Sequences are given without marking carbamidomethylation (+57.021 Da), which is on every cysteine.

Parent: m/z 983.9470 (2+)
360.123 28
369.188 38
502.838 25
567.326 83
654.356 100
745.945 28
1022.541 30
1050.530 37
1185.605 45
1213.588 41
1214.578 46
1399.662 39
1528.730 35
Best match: RPDVVSPGGNAYGEEM[Oxidation]TAT
Confidence: 90%
Calculated mass: 1965.8738 Da | Explained intensity: 72% | Observed mass: 1965.879 Da | Cleavage: one end was not made by the enzyme | Order taken from the database: R1-D3, P7-A11, G13-E14, E15-T19
Fragment matches: b3 at 369.188, b5 at 567.326, b6 at 654.356, b11 at 1050.530, b12 at 1213.588, b14 at 1399.662, a11 at 1022.541, a12 at 1185.605

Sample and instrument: Cleaved with trypsin. Tandem mass spectra were obtained on Q Exactive HF.